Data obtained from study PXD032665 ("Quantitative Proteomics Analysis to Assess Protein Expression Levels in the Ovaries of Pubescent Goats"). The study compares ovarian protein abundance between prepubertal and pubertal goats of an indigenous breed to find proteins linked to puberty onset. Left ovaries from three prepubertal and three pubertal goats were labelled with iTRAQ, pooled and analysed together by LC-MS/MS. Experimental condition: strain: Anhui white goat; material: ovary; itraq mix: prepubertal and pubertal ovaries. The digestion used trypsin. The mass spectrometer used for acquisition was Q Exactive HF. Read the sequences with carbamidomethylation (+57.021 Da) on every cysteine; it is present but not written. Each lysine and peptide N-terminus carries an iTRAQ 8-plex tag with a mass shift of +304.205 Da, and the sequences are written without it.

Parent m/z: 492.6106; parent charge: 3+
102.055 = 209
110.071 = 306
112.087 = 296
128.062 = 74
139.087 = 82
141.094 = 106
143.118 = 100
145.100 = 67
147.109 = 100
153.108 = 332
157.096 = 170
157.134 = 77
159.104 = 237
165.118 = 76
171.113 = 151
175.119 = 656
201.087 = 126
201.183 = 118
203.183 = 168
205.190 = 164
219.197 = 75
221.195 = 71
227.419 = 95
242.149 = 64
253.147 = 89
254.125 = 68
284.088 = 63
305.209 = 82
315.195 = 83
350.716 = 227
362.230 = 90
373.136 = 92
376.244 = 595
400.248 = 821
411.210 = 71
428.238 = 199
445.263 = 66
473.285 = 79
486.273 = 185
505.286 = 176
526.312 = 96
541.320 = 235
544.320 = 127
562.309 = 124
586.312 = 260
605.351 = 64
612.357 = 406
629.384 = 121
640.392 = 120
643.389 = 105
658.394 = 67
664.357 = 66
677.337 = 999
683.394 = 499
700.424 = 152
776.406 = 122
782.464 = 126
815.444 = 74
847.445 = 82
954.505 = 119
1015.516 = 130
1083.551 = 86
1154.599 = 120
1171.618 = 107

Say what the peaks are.
677.337 → b_4
400.248 → y_7^2
175.119 → y_1
376.244 → b_1
683.394 → y_6-NH3
612.357 → y_5-NH3
112.087 → imm(R-NH3)
541.320 → y_4-NH3
350.716 → y_6^2
102.055 → imm(E)
428.238 → y_3-NH3
486.273 → y_9^2
505.286 → b_2
700.424 → y_6
171.113 → internal-VA
782.464 → y_7-NH3
562.309 → b_3
776.406 → b_5
629.384 → y_5
954.505 → y_9-NH3
143.118 → internal-VA-CO
1083.551 → y_10-NH3
315.195 → y_5^2
847.445 → b_6
445.263 → y_3
242.149 → internal-VAA

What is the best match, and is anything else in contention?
{"AEGDVAALNRR": 0.99}

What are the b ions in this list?
b1, b2, b3, b4, b5 and b6.